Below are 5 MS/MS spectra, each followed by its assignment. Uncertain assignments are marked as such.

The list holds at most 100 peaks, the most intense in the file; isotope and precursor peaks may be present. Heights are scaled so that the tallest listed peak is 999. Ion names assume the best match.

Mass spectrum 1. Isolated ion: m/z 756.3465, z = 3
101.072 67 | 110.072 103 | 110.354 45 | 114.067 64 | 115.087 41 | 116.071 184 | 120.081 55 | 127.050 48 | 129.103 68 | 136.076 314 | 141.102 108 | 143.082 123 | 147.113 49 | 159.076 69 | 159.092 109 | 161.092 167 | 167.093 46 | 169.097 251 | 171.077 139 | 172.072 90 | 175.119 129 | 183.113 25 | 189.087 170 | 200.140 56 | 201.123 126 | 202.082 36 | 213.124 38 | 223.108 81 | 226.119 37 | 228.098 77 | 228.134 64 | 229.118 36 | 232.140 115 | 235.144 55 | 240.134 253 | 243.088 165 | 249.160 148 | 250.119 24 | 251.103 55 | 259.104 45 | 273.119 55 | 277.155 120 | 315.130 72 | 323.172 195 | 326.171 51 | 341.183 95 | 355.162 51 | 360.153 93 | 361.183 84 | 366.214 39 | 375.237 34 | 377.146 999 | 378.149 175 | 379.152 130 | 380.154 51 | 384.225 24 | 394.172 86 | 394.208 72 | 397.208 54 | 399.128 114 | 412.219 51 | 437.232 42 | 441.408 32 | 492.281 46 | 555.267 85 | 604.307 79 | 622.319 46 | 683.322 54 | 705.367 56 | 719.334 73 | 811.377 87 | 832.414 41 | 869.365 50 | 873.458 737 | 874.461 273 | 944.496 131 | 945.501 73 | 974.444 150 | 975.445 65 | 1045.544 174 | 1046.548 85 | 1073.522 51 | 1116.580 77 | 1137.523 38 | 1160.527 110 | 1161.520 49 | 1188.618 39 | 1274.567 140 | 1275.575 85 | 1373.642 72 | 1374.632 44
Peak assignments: 136.076 imm Y, 189.087 b2, 161.092 a2, 974.444 y7, 1274.567 y9, 171.077 b2-H2O, 175.119 y1, 232.140 y2, 1160.527 y8, 159.092 imm W, 110.072 imm H, 360.153 b4, 811.377 y6, 1275.575 y9 isotope, 555.267 y4, 361.183 y3, 228.098 b3-H2O, 1373.642 y10, 101.072 imm Q, 975.445 y7 isotope, 273.119 internal TGN, 683.322 y5, 259.104 internal GSN
Assignment: STGNIGSNYVNWYQQH(+57.02)EGR
Est. probability: 0.75
Other candidates: none found

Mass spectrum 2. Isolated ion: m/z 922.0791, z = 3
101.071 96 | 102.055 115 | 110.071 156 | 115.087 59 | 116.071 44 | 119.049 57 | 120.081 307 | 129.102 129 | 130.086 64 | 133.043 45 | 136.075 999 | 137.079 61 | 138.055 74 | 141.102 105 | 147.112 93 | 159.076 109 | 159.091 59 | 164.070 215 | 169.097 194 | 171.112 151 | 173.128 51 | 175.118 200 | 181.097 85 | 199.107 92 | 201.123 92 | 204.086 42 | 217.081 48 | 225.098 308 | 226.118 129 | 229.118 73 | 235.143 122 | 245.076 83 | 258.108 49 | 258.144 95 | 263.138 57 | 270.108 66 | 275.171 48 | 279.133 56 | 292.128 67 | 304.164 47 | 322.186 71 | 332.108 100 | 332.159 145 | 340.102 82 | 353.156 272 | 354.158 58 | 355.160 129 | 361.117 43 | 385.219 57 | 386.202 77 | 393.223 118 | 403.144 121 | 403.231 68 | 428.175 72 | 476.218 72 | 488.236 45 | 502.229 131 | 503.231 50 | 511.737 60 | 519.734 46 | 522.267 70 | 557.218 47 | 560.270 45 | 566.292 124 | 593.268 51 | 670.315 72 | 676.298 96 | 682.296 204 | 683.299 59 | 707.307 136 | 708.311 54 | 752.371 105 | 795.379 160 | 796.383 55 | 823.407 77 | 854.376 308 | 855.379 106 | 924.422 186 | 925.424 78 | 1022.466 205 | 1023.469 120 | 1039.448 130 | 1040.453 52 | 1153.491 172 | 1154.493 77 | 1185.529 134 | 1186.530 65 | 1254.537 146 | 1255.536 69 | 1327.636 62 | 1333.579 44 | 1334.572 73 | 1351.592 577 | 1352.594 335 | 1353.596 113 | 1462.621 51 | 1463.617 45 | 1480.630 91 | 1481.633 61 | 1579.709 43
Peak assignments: 136.075 imm Y, 1351.592 y11, 1352.594 y11 isotope, 225.098 b2, 854.376 b7, 120.081 imm F, 353.156 b3, 1022.466 b9, 682.296 y5, 175.118 y1, 169.097 internal PA, 924.422 y7, 1153.491 y9, 795.379 y6, 110.071 imm H, 171.112 internal PT-CO, 1254.537 y10, 332.159 internal PAY, 707.307 b6, 1185.529 b10, 502.229 internal PQEF, 1039.448 y8, 355.160 internal PQE, 226.118 internal QP, 235.143 internal YV-CO, 1023.469 b9 isotope, 393.223 y3, 102.055 imm E, 1353.596 y11 2nd isotope, 855.379 b7 isotope, 141.102 internal PA-CO, 676.298 y11 2+, 101.071 imm Q, 201.123 internal VE-CO, 199.107 internal PT, 1480.630 y12, 181.097 internal PT-H2O, 245.076 internal DE, 925.424 y7 isotope, 1154.493 y9 isotope, 229.118 internal VE, 1334.572 y11-NH3, 476.218 b8 2+, 428.175 internal PTND, 670.315 internal PQEFPA, 322.186 y2, 522.267 y4, 1255.536 y10 isotope, 1186.530 b10 isotope, 1481.633 y12 isotope, 137.079 imm Y isotope, 511.737 b9 2+, 683.299 y5 isotope, 354.158 b3 isotope, 263.138 internal YV, 796.383 y6 isotope, 708.311 b6 isotope, 1040.453 y8 isotope, 593.268 b10 2+, 1462.621 y12-H2O, 503.231 internal PQEF isotope, 258.108 internal QE, 217.081 internal DE-CO, 557.218 internal PTNDE, 560.270 internal PAYVE, 1463.617 y12-H2O isotope, 133.043 imm C(cam), 1333.579 y11-H2O, 361.117 internal C(+57.02)EA, 1579.709 y13
Assignment: SHQPQEFPAYVEPTNDEIC(+57.02)EAFR
Est. probability: 0.99
Other candidates: none found

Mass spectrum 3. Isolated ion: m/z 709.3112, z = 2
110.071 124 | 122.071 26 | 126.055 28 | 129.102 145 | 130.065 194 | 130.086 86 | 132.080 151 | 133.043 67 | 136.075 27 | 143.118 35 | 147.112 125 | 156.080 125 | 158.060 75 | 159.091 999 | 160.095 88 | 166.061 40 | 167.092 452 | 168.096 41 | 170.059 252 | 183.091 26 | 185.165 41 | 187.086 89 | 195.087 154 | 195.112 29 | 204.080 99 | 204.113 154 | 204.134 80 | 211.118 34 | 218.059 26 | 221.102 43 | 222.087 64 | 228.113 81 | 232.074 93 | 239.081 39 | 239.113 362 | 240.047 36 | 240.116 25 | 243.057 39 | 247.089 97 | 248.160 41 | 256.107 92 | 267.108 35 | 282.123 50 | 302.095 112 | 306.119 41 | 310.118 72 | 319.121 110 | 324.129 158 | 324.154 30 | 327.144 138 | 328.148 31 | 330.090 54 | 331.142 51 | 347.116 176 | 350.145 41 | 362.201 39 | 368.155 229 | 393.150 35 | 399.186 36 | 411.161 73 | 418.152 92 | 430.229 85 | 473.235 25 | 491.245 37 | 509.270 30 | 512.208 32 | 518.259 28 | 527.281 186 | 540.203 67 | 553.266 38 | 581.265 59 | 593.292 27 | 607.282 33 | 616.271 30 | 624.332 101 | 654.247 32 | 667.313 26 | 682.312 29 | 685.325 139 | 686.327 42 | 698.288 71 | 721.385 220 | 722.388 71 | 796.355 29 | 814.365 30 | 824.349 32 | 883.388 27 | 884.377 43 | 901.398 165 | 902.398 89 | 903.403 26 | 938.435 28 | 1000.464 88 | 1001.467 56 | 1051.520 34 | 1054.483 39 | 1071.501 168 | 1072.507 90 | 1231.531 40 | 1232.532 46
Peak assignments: 159.091 imm W, 347.116 b2, 1071.501 y9, 901.398 y7, 129.102 y1-H2O, 685.325 y5, 147.112 y1, 110.071 imm H, 319.121 a2, 418.152 b3, 1072.507 y9 isotope, 902.398 y7 isotope, 160.095 imm W isotope, 1000.464 y8, 130.086 y1-NH3, 411.161 internal SEH(+57.02), 133.043 imm C(cam), 540.203 internal SEH(+57.02)E, 1001.467 y8 isotope, 331.142 internal C(+57.02)AV, 1232.532 y10 isotope, 884.377 y7-NH3, 686.327 y5 isotope, 248.160 y2, 1231.531 y10, 1054.483 y9-NH3, 362.201 y3, 491.245 y4, 393.150 internal SEH(+57.02)-H2O, 814.365 y6, 616.271 y10 2+, 796.355 y6-H2O, 883.388 y7-H2O, 903.403 y7 2nd isotope, 667.313 y5-H2O, 473.235 y4-H2O
Assignment: WC(+57.02)AVSEH(+57.02)ENTK
Est. probability: 0.75
Other candidates: none found

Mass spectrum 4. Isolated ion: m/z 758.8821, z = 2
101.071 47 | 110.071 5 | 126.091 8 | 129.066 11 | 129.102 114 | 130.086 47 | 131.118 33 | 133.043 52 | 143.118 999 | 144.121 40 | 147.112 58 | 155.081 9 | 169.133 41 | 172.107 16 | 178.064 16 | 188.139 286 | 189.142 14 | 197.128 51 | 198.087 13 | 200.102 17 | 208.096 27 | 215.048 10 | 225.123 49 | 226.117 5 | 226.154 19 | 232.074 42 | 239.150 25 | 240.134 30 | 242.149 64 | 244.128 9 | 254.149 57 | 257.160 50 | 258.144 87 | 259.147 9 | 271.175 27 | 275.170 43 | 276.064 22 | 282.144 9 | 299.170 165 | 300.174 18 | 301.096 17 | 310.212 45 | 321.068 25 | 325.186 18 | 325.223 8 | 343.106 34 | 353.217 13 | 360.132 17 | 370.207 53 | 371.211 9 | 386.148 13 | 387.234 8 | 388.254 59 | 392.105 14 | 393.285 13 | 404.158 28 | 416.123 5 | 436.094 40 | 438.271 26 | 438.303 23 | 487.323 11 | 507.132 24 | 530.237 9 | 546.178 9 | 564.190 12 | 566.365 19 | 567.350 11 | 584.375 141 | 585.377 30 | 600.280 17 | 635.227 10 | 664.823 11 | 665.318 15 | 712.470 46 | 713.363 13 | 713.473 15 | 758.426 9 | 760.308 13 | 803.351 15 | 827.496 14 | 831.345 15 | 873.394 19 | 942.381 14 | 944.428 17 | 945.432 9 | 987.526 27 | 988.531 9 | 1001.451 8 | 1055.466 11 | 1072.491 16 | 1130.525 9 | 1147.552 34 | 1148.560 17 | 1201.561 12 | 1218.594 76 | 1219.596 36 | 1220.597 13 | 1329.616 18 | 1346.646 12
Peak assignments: 143.118 a1, 299.170 b2, 584.375 y5, 129.102 y1-H2O, 258.144 y2-NH3, 1218.594 y10, 242.149 internal LQ, 388.254 y3, 147.112 y1, 370.207 b3, 133.043 imm C(cam), 197.128 internal PV, 257.160 y2-H2O, 101.071 imm Q, 130.086 y1-NH3, 712.470 y6, 310.212 internal PVL, 275.170 y2, 232.074 internal AC(+57.02), 169.133 internal PV-CO, 436.094 internal C(+57.02)C(+57.02)D, 144.121 a1 isotope, 1219.596 y10 isotope, 1147.552 y9, 585.377 y5 isotope, 404.158 internal C(+57.02)DK, 271.175 a2, 987.526 y8, 438.271 internal PVLQ, 321.068 internal C(+57.02)C(+57.02), 507.132 internal AC(+57.02)C(+57.02)D, 438.303 internal KPVL, 276.064 internal C(+57.02)D, 226.154 internal KP, 300.174 b2 isotope, 1329.616 y11-NH3, 1148.560 y9 isotope, 200.102 internal QA, 360.132 internal QAC(+57.02), 172.107 internal QA-CO, 713.473 y6 isotope, 665.318 y11-NH3 2+, 827.496 y7, 392.105 internal AC(+57.02)C(+57.02), 1220.597 y10 2nd isotope, 1346.646 y11, 564.190 internal C(+57.02)C(+57.02)DK, 1201.561 y10-NH3, 487.323 y4, 664.823 y11-H2O 2+, 567.350 y5-NH3, 530.237 b4, 259.147 y2-NH3 isotope, 988.531 y8 isotope, 244.128 internal DK, 282.144 b2-NH3, 371.211 b3 isotope, 1130.525 y9-NH3, 325.223 internal KPV
Assignment: (+57.02)-LQAC(+57.02)C(+57.02)DKPVLQK
Est. probability: 0.90
Other candidates: none found

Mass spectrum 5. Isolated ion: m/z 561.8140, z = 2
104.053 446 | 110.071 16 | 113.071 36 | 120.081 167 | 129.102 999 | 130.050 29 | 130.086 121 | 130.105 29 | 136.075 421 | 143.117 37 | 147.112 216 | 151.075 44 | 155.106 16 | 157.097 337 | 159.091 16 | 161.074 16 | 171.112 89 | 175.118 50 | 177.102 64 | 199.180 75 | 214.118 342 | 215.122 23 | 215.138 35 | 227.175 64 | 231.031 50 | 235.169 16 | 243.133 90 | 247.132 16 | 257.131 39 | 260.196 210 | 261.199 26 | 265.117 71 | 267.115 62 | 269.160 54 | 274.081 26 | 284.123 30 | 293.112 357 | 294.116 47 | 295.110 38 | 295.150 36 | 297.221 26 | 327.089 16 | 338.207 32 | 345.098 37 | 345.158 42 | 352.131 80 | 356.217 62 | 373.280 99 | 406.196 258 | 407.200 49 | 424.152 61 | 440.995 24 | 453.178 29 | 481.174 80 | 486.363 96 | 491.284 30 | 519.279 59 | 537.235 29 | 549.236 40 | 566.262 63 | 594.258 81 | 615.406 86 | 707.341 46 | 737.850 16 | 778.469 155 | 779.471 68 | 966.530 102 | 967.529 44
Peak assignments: 129.102 a1, 104.053 imm M, 136.075 imm Y, 293.112 internal YE, 214.118 b2, 157.097 b1, 406.196 internal YEL, 147.112 y1, 260.196 y2, 778.469 y6, 130.086 y1-NH3, 966.530 y8, 373.280 y3, 486.363 y4, 243.133 internal EL, 615.406 y5, 481.174 internal GMYE, 352.131 internal GMY, 199.180 internal LL-CO, 265.117 internal YE-CO, 779.471 y6 isotope, 227.175 internal LL, 356.217 internal ELL, 267.115 internal MY-CO, 424.152 internal MYE, 519.279 internal YELL, 407.200 internal YEL isotope, 294.116 internal YE isotope, 967.529 y8 isotope, 345.158 b3, 295.110 internal MY, 215.138 internal EL-CO, 338.207 internal ELL-H2O, 537.235 internal MYEL, 130.105 a1 isotope, 261.199 y2 isotope, 215.122 b2 isotope, 235.169 y4-NH3 2+
Assignment: (+43.01)-LGMYELLLK
Est. probability: 0.90
Other candidates: none found

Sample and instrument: Sample from Rattus norvegicus. The study defines the protein composition of scent marks deposited by female rats and compares it with voided urine and clitoral gland extracts to identify the tissue origin of scent proteins. Samples come from Brown Norway and Wistar Han laboratory females and from wild-caught females, and were analysed by label-free quantitative proteomics. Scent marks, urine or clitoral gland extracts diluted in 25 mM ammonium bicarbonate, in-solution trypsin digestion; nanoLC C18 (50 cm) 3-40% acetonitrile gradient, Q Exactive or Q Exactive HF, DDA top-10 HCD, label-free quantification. Protease used: trypsin.